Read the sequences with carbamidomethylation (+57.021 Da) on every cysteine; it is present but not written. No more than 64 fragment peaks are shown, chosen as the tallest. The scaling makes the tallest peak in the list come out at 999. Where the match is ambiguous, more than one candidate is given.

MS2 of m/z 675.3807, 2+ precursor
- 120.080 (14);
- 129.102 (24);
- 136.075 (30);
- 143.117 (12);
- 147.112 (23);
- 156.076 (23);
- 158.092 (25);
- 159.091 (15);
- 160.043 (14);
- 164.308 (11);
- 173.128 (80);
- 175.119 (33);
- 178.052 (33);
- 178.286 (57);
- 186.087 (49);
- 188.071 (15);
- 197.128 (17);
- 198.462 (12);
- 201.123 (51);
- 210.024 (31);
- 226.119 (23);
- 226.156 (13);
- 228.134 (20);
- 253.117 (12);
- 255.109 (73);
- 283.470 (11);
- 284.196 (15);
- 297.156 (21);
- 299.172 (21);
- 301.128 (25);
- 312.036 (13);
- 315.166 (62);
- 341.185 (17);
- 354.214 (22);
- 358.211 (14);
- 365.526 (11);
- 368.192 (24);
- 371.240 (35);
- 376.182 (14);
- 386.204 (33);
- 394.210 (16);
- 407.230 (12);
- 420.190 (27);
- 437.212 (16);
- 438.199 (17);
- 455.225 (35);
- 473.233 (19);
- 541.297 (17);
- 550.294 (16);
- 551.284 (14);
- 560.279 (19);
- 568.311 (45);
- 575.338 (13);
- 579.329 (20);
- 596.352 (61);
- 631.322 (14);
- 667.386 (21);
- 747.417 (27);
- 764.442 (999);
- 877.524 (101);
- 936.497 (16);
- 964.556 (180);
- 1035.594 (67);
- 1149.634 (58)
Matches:
  SLNASLPAPQPVR - 99%
Elemental formula: C59H100N18O18
Calculated mass: 1348.7463 Da
Error: +0.4 ppm
Share of listed intensity explained: 76%
From protein: WD repeat-containing protein 3 (Wdr3, Q8BHB4)
Residues: 392-404
Taxon: Mus musculus
Cleavage: one end was not made by the enzyme
Order not fixed by the main ion series: S1-L2, P9-Q10, P11-V12
Ion assignments:
y1-NH3: 158.092
a2: 173.128
y1: 175.119
NA internal: 186.087
PV internal: 197.128
b2: 201.123
PQ internal: 226.119
LN internal: 228.134
b3-H2O: 297.156
LNA internal: 299.172
b3: 315.166
y3-NH3: 354.214
a4: 358.211
b4-H2O: 368.192
y3: 371.240
b4: 386.204
PAPQ internal: 394.210
b5-H2O: 455.225
b5: 473.233
b6-H2O: 568.311
y5-NH3: 579.329
y5: 596.352
y6: 667.386
y7-NH3: 747.417
y7: 764.442
y8: 877.524
y9: 964.556
y10: 1035.594
y11: 1149.634

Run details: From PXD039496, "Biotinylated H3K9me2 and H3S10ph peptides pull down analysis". Material from Mus musculus was analysed. Sample details: strain: EGFP-SSC cell line; material: spermatogonial stem cell lysate; treatment: H3K9me2 peptide bait; time: 48 h differentiation co-culture; extract: biotin-streptavidin peptide pull-down, on-bead digest. Digestion of the proteins employed trypsin. Instrument: Orbitrap Fusion Lumos. Multiply charged fragments may be listed at their singly charged m/z, since the data were charge-deconvoluted.